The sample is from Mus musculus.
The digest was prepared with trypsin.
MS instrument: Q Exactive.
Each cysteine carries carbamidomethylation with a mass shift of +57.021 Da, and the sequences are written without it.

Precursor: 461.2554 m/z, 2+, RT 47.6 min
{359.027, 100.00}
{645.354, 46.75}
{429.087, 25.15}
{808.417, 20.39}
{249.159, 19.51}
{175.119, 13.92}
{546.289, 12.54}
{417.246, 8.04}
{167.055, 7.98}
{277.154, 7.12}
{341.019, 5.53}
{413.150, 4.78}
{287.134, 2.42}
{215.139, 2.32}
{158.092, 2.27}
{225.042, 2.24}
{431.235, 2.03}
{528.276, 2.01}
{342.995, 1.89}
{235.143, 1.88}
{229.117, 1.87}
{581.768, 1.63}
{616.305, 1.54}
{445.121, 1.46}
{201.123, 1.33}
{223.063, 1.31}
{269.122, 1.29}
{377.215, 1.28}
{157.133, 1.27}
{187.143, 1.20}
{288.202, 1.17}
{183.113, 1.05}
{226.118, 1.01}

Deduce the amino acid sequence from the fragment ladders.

Precursor at m/z 461.2554 and 2+, hence neutral mass 920.496 Da.

y fragments, read from the C-terminus, starting with one water and one proton (19.018):
y1 175.119: +156.101 = R
y3 417.246: +242.127 = possibly E + L/I, or K + N
y4 546.289: +129.043 = E
y5 645.354: +99.065 = V
y6 808.417: +163.063 = Y
Remainder from the last y ion to MH+: 113.09 = L/I

What the steps support is LYVE[242.127]R; they leave the rest open. I and L are not distinguished.

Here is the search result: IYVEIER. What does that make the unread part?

IE accounts for the 242.127 gap (calc. 242.127).
Peptide mass: 920.497 Da (calculated).

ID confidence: very strong, 99%
Peak labels:
y1-NH3: 158.092
y1: 175.119
internal VE-CO: 201.123
internal VE: 229.117
a2: 249.159
b2: 277.154
y2-NH3: 287.134
y3: 417.246
y4-H2O: 528.276
y4: 546.289
y5: 645.354
y6: 808.417